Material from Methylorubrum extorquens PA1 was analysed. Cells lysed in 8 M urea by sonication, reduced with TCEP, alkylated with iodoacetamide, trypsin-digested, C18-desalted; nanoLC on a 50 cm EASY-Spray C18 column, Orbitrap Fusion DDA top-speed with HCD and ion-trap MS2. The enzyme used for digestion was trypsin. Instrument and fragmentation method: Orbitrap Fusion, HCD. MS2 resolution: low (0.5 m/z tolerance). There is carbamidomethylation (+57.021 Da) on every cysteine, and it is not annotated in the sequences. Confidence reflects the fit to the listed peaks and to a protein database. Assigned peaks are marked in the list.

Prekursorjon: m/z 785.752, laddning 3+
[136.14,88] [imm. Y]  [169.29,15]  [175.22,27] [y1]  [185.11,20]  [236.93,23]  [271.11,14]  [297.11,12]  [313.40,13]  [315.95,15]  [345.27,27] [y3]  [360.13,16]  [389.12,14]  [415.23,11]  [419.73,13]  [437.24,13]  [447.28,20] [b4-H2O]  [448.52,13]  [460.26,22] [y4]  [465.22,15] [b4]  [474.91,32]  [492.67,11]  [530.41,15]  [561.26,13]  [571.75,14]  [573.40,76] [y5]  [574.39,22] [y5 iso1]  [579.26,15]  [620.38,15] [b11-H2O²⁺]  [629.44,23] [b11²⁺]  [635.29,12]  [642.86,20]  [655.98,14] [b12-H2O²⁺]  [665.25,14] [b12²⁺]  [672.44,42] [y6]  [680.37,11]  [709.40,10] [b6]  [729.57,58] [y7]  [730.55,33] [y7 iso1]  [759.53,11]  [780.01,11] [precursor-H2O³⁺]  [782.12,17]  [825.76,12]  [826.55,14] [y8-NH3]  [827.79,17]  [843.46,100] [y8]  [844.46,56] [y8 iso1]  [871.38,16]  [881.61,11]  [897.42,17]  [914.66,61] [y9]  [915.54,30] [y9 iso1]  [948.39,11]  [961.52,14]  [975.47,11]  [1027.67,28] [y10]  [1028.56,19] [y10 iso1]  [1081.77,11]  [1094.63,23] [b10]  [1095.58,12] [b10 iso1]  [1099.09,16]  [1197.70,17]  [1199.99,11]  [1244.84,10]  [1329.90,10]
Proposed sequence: YTSILMGTVQYAIANGVLDAVR - 99%
Modifications: none
Formula: C105H171N27O32S
Monoisotopic mass: 2354.2304 Da
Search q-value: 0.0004
Residues the ladder does not order: Y1-I4, L5-M6, G7-Q10, A20-V21